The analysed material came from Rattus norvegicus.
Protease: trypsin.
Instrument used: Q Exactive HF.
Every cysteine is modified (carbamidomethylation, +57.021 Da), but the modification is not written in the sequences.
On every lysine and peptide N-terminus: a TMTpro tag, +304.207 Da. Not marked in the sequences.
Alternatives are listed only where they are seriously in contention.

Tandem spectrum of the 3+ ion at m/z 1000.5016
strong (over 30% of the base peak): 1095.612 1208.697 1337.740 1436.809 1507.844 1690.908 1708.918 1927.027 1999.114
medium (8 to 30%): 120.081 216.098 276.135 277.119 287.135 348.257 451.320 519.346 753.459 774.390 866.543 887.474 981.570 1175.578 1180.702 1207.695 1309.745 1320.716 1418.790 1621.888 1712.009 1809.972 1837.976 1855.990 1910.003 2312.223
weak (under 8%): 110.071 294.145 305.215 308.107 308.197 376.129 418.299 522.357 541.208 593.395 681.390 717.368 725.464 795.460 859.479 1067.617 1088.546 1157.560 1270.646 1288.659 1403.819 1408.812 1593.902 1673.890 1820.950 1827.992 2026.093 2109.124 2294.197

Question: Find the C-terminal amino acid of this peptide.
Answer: Phenylalanine, F.

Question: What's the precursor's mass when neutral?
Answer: 2998.483 Da = 3 × (m/z − 1.00728).

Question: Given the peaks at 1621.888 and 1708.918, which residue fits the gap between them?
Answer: Gap: 87.030 | Match: serine (S) | Residue mass: 87.032

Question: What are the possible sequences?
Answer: LTPHIDNLEVANSFAVTNAFCSQF, 99%

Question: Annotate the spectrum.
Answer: 1337.740 -> b9 | 1436.809 -> b10 | 1690.908 -> b13-18 | 1507.844 -> b11 | 1208.697 -> b8 | 1095.612 -> b7 | 1708.918 -> b13 | 1927.027 -> b15 | 1837.976 -> b14-18 | 1621.888 -> b12 | 753.459 -> b4 | 120.081 -> imm. F | 981.570 -> b6 | 519.346 -> b2 | 216.098 -> int(TN) | 866.543 -> b5 | 1855.990 -> b14 | 1180.702 -> a8 | 1910.003 -> b15-17 | 276.135 -> y2-18 | 2312.223 -> b19 | 1320.716 -> b9-17 | 1309.745 -> a9 | 287.135 -> int(TNA) | 1418.790 -> b10-18 | 277.119 -> y2-17 | 1408.812 -> a10 | 376.129 -> int(CSQ) | 1827.992 -> a14 | 418.299 -> b1 | 2026.093 -> b16 | 1067.617 -> a7 | 725.464 -> a4 | 2109.124 -> b17-18 | 2294.197 -> b19-18 | 1593.902 -> a12 | 308.107 -> int(FC) | 110.071 -> imm. H | 294.145 -> y2 | 305.215 -> whole tag | 541.208 -> y4